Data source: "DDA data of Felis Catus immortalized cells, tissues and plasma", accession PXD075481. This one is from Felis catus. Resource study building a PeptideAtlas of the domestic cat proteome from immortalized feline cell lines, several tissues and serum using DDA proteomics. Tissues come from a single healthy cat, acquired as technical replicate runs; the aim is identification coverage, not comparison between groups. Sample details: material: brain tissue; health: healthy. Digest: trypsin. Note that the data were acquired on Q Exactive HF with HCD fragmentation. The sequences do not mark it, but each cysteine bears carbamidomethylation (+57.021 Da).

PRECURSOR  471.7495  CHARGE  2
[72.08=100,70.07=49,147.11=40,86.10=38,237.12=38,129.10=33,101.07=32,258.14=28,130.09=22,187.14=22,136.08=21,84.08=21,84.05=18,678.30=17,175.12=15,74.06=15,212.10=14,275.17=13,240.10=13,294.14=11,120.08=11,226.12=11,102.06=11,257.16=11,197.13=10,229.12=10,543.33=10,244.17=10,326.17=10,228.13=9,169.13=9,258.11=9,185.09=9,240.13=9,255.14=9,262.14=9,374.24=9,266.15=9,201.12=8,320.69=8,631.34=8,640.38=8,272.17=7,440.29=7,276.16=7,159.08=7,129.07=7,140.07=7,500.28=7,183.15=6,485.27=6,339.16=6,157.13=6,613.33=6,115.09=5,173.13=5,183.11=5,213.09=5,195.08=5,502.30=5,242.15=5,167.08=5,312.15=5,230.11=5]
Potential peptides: {"[Gln->pyro-Glu]-QTVEQVQK": 0.99}
Mods: cyclisation to pyroglutamate on the N-terminus; Formula: C40H67N11O15; Theoretical neutral mass: 941.4818 Da; Cleavages seen: 6 of 7; Protein's organism: Felis catus; Observed mass: 941.484 Da
Assignments:
72.08 → V immonium
74.06 → T immonium
84.05 → a1
84.08 → K-NH3 immonium
101.07 → Q immonium
102.06 → E immonium
129.10 → y1-H2O
130.09 → y1-NH3
147.11 → y1
185.09 → a2
195.08 → b2-H2O
213.09 → b2
257.16 → y2-H2O
258.14 → y2-NH3
275.17 → y2
294.14 → b3-H2O
312.15 → b3
374.24 → y3
485.27 → y4-NH3
502.30 → y4
613.33 → y5-H2O
631.34 → y5